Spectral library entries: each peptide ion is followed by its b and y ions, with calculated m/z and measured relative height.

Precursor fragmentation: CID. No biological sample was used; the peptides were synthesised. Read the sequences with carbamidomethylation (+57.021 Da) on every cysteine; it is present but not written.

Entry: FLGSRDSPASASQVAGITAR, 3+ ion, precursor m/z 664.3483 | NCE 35
mz[246.156]=57 y2
mz[259.158]=18 y5 2+
mz[261.160]=12 b2
mz[281.161]=1 b5 2+
mz[294.677]=9 y6 2+
mz[318.181]=2 b3
mz[344.211]=7 y7 2+
mz[347.204]=300 y3
mz[382.190]=1 b7 2+
mz[408.240]=27 y8 2+
mz[451.756]=123 y9 2+
mz[460.288]=222 y4
mz[466.235]=28 b9 2+
mz[487.275]=22 y10 2+
mz[509.751]=28 b10 2+
mz[517.309]=676 y5
mz[545.270]=57 b11 2+
mz[561.314]=16 b5
mz[566.309]=21 y12 2+
mz[588.346]=999 y6
mz[588.786]=999 b12 2+
mz[614.836]=51 y13 2+
mz[652.815]=326 b13 2+
mz[676.341]=31 b6
mz[687.415]=295 y7
mz[702.349]=860 b14 2+
mz[715.865]=32 y15 2+
mz[737.868]=611 b15 2+
mz[763.373]=34 b7
mz[766.379]=213 b16 2+
mz[793.916]=33 y16 2+
mz[815.473]=287 y8
mz[822.921]=474 b17 2+
mz[837.432]=4 y17 2+
mz[860.426]=6 b8
mz[865.943]=41 y18 2+
mz[873.444]=221 b18 2+
mz[902.505]=113 y9
mz[908.963]=44 b19 2+
mz[922.485]=59 y19 2+
mz[931.463]=34 b9
mz[973.543]=34 y10
mz[1018.495]=35 b10
mz[1060.575]=13 y11
mz[1089.532]=34 b11
mz[1131.612]=1 y12
mz[1176.564]=16 b12
mz[1228.664]=3 y13
mz[1304.623]=8 b13

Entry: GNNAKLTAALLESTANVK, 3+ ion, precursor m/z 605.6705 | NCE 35
mz[172.072]=8 b2
mz[216.134]=3 y4 2+
mz[243.127]=33 b5 2+
mz[246.181]=64 y2
mz[286.115]=6 b3
mz[310.174]=12 y6 2+
mz[350.193]=7 b7 2+
mz[357.152]=55 b4
mz[360.224]=247 y3
mz[374.695]=15 y7 2+
mz[421.230]=86 b9 2+
mz[431.237]=480 y8 2+
mz[431.261]=480 y4
mz[477.772]=519 b10 2+
mz[485.247]=100 b5
mz[487.779]=89 y9 2+
mz[523.298]=32 y10 2+
mz[532.309]=267 y5
mz[534.314]=999 b11 2+
mz[598.835]=142 b12 2+
mz[619.341]=530 y6
mz[642.351]=245 b13 2+
mz[665.882]=15 y13 2+
mz[692.875]=190 b14 2+
mz[699.378]=36 b7
mz[728.394]=276 b15 2+
mz[748.384]=658 y7
mz[765.448]=31 y15 2+
mz[770.416]=70 b8
mz[785.415]=354 b16 2+
mz[822.470]=31 y16 2+
mz[834.949]=452 b17 2+
mz[841.453]=133 b9
mz[861.468]=196 y8
mz[954.537]=243 b10
mz[974.552]=20 y9
mz[1045.589]=9 y10
mz[1067.621]=26 b11
mz[1384.743]=1 b14

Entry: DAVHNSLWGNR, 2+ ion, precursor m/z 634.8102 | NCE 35
mz[187.071]=21 b2
mz[269.124]=3 b5 2+
mz[286.140]=16 b3
mz[289.162]=22 y2
mz[323.177]=1 y5 2+
mz[346.183]=141 y3
mz[369.182]=6 b7 2+
mz[423.199]=138 b4
mz[462.222]=6 b8 2+
mz[492.244]=999 y8 2+
mz[532.263]=249 y4
mz[537.242]=127 b5
mz[541.778]=251 y9 2+
mz[577.297]=241 y10 2+
mz[624.274]=60 b6
mz[645.347]=103 y5
mz[732.379]=299 y6
mz[737.358]=94 b7
mz[846.422]=632 y7
mz[923.437]=90 b8
mz[980.458]=20 b9
mz[983.481]=276 y8
mz[1082.549]=13 y9
mz[1094.501]=25 b10

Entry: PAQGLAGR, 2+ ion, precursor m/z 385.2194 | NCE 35
mz[169.097]=390 b2
mz[175.119]=188 y1
mz[208.634]=18 y4 2+
mz[232.140]=103 y2
mz[237.145]=43 y5 2+
mz[297.156]=522 b3
mz[301.174]=148 y6 2+
mz[303.178]=261 y3
mz[336.693]=156 y7 2+
mz[354.177]=318 b4
mz[416.262]=170 y4
mz[467.261]=112 b5
mz[473.283]=955 y5
mz[538.298]=96 b6
mz[595.320]=68 b7
mz[601.342]=999 y6
mz[672.379]=356 y7

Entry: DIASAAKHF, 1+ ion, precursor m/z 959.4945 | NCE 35
mz[300.155]=34 b3
mz[303.145]=234 y2
mz[387.187]=26 b4
mz[431.240]=198 y3
mz[458.225]=149 b5
mz[502.277]=161 y4
mz[529.262]=783 b6
mz[573.314]=97 y5
mz[657.357]=163 b7
mz[660.346]=280 y6
mz[731.383]=217 y7
mz[794.416]=167 b8
mz[844.468]=999 y8

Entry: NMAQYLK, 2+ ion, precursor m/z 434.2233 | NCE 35
mz[147.113]=36 y1
mz[246.091]=261 b2
mz[260.197]=19 y2
mz[276.163]=2 y4 2+
mz[311.682]=5 y5 2+
mz[317.128]=59 b3
mz[377.202]=57 y6 2+
mz[423.260]=38 y3
mz[445.186]=6 b4
mz[551.319]=134 y4
mz[608.250]=14 b5
mz[622.356]=999 y5
mz[721.334]=43 b6
mz[753.396]=24 y6